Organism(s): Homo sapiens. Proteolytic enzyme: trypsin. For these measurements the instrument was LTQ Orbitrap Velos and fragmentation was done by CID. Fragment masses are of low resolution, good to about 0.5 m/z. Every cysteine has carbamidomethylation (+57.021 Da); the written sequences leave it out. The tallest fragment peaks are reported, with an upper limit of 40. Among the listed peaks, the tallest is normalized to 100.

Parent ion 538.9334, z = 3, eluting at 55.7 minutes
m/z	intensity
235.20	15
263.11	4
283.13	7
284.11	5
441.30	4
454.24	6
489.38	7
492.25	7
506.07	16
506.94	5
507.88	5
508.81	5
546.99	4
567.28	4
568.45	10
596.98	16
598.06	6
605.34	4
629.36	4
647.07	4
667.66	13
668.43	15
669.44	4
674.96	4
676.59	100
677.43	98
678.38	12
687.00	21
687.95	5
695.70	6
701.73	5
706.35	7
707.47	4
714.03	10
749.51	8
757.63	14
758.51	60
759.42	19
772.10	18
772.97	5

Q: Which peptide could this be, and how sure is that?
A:
1. VYCGHEYTINNLK[+4.0251] [firm]

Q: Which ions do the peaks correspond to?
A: 492.25 (y4); 605.34 (y5 +I); 706.35 (y6 +T); 568.45 (y9 2+ +HEY); 596.98 (y10 2+ +G); 758.51 (y12 2+ +YC); 263.11 (b2 +VY); 676.59 (b11 2+); 235.20 (a2); 506.07 (b8 2+ or y12 3+)

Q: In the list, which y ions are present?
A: y4, y5, y6, y9, y10 and y12.

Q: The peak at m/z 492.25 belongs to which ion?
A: Identity of m/z 492.25: y4 - the last 4 residues (NNLK), charge 1+.

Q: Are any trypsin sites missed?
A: It has none.